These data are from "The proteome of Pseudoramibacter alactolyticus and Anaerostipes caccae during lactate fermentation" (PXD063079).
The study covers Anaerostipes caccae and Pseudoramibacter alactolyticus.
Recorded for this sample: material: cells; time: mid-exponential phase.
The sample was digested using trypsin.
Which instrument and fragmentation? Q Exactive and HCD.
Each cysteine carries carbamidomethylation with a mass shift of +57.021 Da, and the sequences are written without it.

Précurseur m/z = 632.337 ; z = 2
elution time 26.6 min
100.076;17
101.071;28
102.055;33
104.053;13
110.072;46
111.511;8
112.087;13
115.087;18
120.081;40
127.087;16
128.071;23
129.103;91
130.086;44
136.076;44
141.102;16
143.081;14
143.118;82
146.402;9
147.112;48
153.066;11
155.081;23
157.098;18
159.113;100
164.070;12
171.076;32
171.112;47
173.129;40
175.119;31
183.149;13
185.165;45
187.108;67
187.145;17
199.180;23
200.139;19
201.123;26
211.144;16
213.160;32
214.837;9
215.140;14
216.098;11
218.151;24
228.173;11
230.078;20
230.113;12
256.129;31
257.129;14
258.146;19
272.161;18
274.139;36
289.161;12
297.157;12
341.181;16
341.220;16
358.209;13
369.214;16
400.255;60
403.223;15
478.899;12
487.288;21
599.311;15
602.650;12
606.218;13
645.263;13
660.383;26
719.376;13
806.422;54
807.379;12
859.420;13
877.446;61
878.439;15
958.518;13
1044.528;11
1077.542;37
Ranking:
* SVSLASTMSPGVK [99%]
Mods: none; Formula: C53H94N14O19S; Calculated mass: 1262.6540 Da; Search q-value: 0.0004; Protein: Large ribosomal subunit protein uL1 (rplA, E6MHT0); Residues whose order the peaks leave open: S1-V2, A5-S6, T7-M8, P10-V12
Matched peaks:
159.113,a(2)
129.103,y(1)-18
187.108,b(2)
877.446,y(9)
400.255,y(4)
147.112,y(1)
130.086,y(1)-17
274.139,b(3)
256.129,b(3)-18
487.288,y(5)
272.161,int. SLA
341.181,int. SPGV
369.214,b(4)-18
104.053,M immonium
719.376,y(7)
228.173,y(2)-18